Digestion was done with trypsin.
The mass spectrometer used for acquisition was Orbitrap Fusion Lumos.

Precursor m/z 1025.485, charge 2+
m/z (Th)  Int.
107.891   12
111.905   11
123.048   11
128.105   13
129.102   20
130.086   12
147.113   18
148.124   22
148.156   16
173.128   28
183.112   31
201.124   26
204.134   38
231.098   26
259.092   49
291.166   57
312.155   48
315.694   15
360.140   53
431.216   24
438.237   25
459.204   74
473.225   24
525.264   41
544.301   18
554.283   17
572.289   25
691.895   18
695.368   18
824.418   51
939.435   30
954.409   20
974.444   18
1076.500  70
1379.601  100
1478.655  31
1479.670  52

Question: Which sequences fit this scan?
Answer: VTEEIVSSEHDEGLSFSGK
Assignment confidence: very strong, 99%

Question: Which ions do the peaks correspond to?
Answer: y13 (1379.60), b4 (459.20), y10 (1076.50), y3 (291.17), TEE internal (360.14), y14 iso1 (1479.67), y8 (824.42), EE internal (259.09), b3-H2O (312.16), y5 (525.26), y2 (204.13), b2-H2O (183.11), y14 (1478.66), y9 (939.44), a2 (173.13), TE internal (231.10), b2 (201.12), y4 (438.24), b5 (572.29), TEEI internal (473.23), y1-H2O (129.10), y1 (147.11), y7 (695.37), b5-H2O (554.28), y1-NH3 (130.09)

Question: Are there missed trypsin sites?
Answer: There are none.

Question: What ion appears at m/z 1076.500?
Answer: For m/z 1076.500, the assignment is y10: the last 10 residues (HDEGLSFSGK), charge 1+.